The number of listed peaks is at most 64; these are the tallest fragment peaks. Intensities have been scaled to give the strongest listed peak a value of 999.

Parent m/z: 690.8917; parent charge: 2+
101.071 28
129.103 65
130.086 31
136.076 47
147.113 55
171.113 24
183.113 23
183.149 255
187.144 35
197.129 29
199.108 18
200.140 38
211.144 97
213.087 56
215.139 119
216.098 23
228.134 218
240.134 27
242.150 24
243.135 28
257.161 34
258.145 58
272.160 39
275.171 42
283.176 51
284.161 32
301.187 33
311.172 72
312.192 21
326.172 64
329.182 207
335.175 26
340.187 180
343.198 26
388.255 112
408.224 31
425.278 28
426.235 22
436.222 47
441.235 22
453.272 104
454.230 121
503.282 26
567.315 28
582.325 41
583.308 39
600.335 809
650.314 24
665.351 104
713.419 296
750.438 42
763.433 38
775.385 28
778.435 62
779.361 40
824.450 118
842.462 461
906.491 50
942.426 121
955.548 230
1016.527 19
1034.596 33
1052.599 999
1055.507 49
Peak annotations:
147.113  y1
275.171  y2
388.255  y3
503.282  y4
600.335  y5
713.419  y6
842.462  y7
955.548  y8
1052.599  y9
228.134  b3
329.182  b4
426.235  b5
129.103  y1-H2O
130.086  y1-NH3
257.161  y2-H2O
258.145  y2-NH3
582.325  y5-H2O
583.308  y5-NH3
824.450  y7-H2O
1034.596  y9-H2O
311.172  b4-H2O
408.224  b5-H2O
763.433  b8-H2O
200.140  a3
301.187  a4
171.113  int GL
183.149  int PI-CO
187.144  int LT-CO
197.129  int LT-H2O
199.108  int TP
211.144  int PI
213.087  int PD
215.139  int LT
242.150  int LQ
243.135  int IE
272.160  int GLT
312.192  int LTP
326.172  int LPD
340.187  int PIE
425.278  int LTPI
441.235  int TPIE
453.272  int PIEL
454.230  int PDLQ
665.351  int PIELPD
101.071  immonium Q
Leading candidate: GGLTPIELPDLQK
Conf.: confident
PTMs: none | Calculated mass: 1379.7660 Da | Backbone bonds with an ion: 10 of 12 | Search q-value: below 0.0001 | Precursor neutral mass: 1379.769 Da | Stretches of unproven order: G1-L3
Probable second peptide in the scan: LDKESTTIQIYEDVTGMK [z=3] - y3 335.175, y4 436.222, y6 650.314, b7 775.385, y7 779.361, y8 942.426, b9 1016.527, y9 1055.507

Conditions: Proteolysis was carried out with trypsin. Acquisition instrument: Q Exactive.